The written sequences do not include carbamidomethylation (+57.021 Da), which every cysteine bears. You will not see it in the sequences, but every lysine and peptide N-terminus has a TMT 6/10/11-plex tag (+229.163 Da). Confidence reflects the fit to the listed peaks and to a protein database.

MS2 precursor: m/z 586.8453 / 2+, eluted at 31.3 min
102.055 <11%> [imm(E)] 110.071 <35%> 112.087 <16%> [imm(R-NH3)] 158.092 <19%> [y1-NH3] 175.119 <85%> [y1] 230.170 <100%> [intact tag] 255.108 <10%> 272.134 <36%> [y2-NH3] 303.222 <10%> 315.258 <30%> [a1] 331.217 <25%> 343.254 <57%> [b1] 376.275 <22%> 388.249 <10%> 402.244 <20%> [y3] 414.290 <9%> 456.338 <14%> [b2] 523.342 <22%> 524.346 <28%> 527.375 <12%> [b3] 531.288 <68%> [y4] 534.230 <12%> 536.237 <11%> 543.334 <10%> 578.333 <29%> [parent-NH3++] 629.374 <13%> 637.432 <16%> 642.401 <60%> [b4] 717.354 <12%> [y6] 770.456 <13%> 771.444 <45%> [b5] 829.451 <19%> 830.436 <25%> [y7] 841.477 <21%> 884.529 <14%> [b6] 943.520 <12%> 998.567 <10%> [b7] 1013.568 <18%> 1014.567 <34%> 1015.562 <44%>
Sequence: LLADEINR
Reliability: almost certain
Modifications: only the fixed ones
Molecular formula: C48[13C]4H90N13[15N]O16
Calculated mass: 1171.6764 Da
Precursor error: -0.3 ppm
Neutral mass: 1171.676 Da
Specificity: one end was not made by the enzyme

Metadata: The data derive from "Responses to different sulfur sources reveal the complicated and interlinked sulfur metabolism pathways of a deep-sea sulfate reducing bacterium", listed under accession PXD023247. The sample comes from Oceanidesulfovibrio marinus. Conditions of this sample: run type: fraction series; strain: CS1; material: cells. The digestion used trypsin. The instrument was Q Exactive Plus, and the fragmentation method was HCD.